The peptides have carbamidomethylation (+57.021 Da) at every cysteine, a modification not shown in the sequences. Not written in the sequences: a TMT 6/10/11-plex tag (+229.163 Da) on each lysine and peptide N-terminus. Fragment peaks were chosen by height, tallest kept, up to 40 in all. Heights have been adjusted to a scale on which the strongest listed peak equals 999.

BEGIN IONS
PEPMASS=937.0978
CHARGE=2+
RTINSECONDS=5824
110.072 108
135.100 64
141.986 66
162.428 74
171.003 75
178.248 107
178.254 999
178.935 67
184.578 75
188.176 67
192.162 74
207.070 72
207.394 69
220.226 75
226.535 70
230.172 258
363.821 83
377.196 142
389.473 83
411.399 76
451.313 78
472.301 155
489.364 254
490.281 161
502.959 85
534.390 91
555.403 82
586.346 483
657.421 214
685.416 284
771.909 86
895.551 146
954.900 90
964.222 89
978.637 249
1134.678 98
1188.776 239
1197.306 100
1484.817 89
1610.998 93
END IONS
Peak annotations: 110.072 is immonium H | 230.172 is tag ion | 377.196 is int PAAH | 472.301 is b2 | 489.364 is y2 | 490.281 is int PAAHI | 586.346 is b3 | 657.421 is a4 | 685.416 is b4 | 895.551 is b6 | 978.637 is y7 | 1134.678 is b9 | 1188.776 is y9
Candidates, best first: {"LENVPLPAAHIIK": 0.99}
Molecular formula: C82[13C]8H151N19[15N]2O21
Matched intensity: 48%
Bond coverage: 6 of 12
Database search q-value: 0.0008
Source protein: Dihydropteroate synthase (Dhaf_0151, B8FZD6)
Location: 45-57
Observed mass: 1872.181 Da

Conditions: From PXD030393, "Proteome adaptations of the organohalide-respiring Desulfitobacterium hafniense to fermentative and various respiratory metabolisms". Sample: Desulfitobacterium hafniense DCB-2. Sample conditions: strain: DCB-2; material: cells; extract: OFF-Gel peptide fraction; fraction: 09. The protease here was trypsin. Instrument: Orbitrap Fusion Lumos, HCD.